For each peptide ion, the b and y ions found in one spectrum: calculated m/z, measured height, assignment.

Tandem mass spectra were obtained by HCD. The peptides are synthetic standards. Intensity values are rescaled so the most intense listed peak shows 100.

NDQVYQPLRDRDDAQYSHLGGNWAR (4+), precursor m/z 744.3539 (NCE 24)
1229.591  4 "b10"
1101.502  13 "b18 2+"
1032.972  27 "b17 2+"
989.456  7 "b16 2+"
958.463  3 "b8"
954.122  3 "y24 3+"
934.099  5 "b24 3+"
915.780  8 "y23 3+"
910.464  10 "y8"
907.924  7 "b15 2+"
873.093  8 "y22 3+"
840.071  12 "y21 3+"
808.377  15 "b13 2+"
791.372  14 "b20 3+"
785.716  2 "y20 3+"
773.405  44 "y7"
772.365  43 "b19 3+"
750.863  4 "b12 2+"
743.030  3 "y19 3+"
737.845  7 "y13 2+"
734.670  82 "b18 3+"
688.984  3 "b17 3+"
680.331  16 "y12 2+"
660.321  100 "y6"
620.267  2 "b5"
605.619  3 "b15 3+"
603.300  8 "y5"
582.608  13 "y15 3+"
580.783  1 "y10 2+"
546.278  2 "y4"
499.252  5 "y9 2+"
457.204  3 "b4"
455.736  19 "y8 2+"
387.206  5 "y7 2+"
358.136  6 "b3"
230.077  3 "b2"
175.119  7 "y1"

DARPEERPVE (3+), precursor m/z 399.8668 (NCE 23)
855.421  1 "y7"
758.368  2 "y6"
698.310  1 "b6"
629.325  6 "y5"
569.268  3 "b5"
541.783  22 "y9 2+"
525.770  100 "b9 2+"
506.265  42 "y8 2+"
500.283  5 "y4"
476.236  9 "b8 2+"
428.214  13 "y7 2+"
427.709  18 "b7 2+"
349.659  1 "b6 2+"
344.182  4 "y3"
343.172  9 "b3"
285.138  1 "b5 2+"
247.129  1 "y2"
187.071  5 "b2"
172.090  2 "b3 2+"
148.060  35 "y1"

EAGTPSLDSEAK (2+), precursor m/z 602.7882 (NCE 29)
1075.527  1 "y11"
1004.490  14 "y10"
947.468  2 "y9"
846.420  100 "y8"
749.368  10 "y7"
662.336  6 "y6"
549.251  6 "y5"
474.238  3 "y9 2+"
434.225  6 "y4"
423.714  37 "y8 2+"
359.156  6 "b4"
347.193  1 "y3"
258.108  4 "b3"
218.150  5 "y2"
201.087  6 "b2"
147.113  2 "y1"